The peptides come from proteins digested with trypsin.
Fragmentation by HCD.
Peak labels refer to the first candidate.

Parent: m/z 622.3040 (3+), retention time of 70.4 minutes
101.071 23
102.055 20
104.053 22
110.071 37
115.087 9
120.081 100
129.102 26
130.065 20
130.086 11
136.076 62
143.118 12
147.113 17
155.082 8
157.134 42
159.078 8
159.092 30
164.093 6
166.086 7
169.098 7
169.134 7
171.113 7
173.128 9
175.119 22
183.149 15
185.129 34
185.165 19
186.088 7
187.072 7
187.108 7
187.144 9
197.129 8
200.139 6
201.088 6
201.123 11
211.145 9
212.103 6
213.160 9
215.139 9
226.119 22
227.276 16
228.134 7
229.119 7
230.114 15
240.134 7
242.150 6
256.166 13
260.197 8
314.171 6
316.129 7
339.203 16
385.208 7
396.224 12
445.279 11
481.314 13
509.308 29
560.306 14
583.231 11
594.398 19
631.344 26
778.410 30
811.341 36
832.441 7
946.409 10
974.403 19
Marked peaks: 147.11 [y1 +K] | 260.20 [y2 +L] | 445.28 [y4 +GQ] | 560.31 [y5 +D] | 631.34 [y6 +A] | 778.41 [y7 +F] | 583.23 [b5] | 811.34 [b7 +LD] | 974.40 [b8 +Y] | 129.10 [y1-H2O] | 130.09 [y1-NH3] | 946.41 [a8] | 101.07 [imm(Q)] | 104.05 [imm(M)] | 110.07 [imm(H)] | 120.08 [imm(F)] | 136.08 [imm(Y)]
Best candidate: DMQHALDYLFADGQLK [confident, 99%]
Modifications: none
Calculated mass: 1863.8825 Da
Bonds covered: 9 of 15
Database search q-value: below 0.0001